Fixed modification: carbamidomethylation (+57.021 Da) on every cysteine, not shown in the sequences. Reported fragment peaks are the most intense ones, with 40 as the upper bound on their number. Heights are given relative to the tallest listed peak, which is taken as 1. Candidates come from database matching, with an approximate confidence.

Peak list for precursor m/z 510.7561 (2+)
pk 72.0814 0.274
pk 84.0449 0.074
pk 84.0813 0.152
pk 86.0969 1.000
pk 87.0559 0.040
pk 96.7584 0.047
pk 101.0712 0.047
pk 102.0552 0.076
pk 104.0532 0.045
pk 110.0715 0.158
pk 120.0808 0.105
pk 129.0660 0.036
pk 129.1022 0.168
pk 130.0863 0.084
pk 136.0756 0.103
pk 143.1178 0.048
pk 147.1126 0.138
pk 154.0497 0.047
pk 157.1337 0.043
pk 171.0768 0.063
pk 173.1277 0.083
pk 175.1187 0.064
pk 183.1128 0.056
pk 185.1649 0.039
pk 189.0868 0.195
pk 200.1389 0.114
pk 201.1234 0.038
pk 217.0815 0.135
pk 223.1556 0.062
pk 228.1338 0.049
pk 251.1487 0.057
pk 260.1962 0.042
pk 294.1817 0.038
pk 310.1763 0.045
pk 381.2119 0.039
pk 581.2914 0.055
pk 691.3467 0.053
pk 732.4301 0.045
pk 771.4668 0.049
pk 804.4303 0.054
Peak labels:
m/z 147.1126: y(1)+
m/z 310.1763: y(2)+
m/z 381.2119: y(3)+
m/z 691.3467: y(5)+
m/z 804.4303: y(6)+
m/z 217.0815: b(2)+
m/z 129.1022: y(1)-H2O+
m/z 130.0863: y(1)-NH3+
m/z 189.0868: a(2)+
m/z 84.0449: imm(E-H2O)
m/z 84.0813: imm(K-NH3)
m/z 86.0969: imm(L/I)
m/z 102.0552: imm(E)
m/z 120.0808: imm(F)
m/z 136.0756: imm(Y)
Proposed sequence: SEIFYAYK
Conf.: confident
Could also be: -
Molecular formula: C50H69N9O14
Share of listed intensity explained: 60%
Bond coverage: 5 of 7
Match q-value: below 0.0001
Neutral mass: 1019.498 Da

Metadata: The sample was obtained from Trichoplax sp. H2. The sample: material: whole animals. Peptides were generated by digestion with trypsin. Run on Q Exactive, fragmented with HCD.